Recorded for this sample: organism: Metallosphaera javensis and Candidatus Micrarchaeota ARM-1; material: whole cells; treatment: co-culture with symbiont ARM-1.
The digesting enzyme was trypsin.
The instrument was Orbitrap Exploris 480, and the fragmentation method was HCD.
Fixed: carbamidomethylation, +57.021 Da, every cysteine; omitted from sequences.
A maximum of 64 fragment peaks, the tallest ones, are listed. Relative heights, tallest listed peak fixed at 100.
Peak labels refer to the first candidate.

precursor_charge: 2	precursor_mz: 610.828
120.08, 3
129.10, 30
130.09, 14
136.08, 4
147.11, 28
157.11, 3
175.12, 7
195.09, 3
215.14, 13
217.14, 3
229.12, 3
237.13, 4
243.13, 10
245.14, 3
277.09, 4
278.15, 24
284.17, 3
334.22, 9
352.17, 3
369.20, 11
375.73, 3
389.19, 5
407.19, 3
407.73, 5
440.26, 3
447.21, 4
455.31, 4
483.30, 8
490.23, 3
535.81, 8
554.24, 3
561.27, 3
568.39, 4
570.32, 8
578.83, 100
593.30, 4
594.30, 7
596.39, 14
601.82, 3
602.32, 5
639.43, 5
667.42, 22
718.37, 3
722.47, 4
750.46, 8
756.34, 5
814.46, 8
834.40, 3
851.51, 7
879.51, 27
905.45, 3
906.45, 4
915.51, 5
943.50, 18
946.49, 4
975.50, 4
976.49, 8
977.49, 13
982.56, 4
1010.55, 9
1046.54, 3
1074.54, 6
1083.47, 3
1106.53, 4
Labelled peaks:
ion	m/z
y(1) +K	147.11
y(2) +M	278.15
y(3) +E	407.19
y(4) +M(+15.99)	554.24
b(5)	483.30
b(6) +L	596.39
b(7) +A	667.42
b(7)++	334.22
b(8) +M(+15.99)	814.46
b(8)++	407.73
b(9) +E	943.50
b(10) +M	1074.54
y(1)-H2O	129.10
y(1)-NH3	130.09
y(3)-H2O	389.19
y(4)-CH4SO	490.23
y(10)-H2O	1046.54
b(8)-CH4SO	750.46
b(9)-CH4SO	879.51
b(10)-CH4SO	1010.55
a(5)	455.31
a(6)	568.39
a(7)	639.43
a(9)	915.51
parent-CH4SO++	578.83
parent-NH3++	602.32
Leading candidate: RVAGVLAM(+15.99)EMK - confident
Modifications: oxidation on M8; Molecular formula: C51H93N15O15S2; Calculated monoisotopic mass: 1219.6417 Da; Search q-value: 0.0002; Precursor neutral mass: 1219.641 Da; Order not shown by the fragments: R1-V5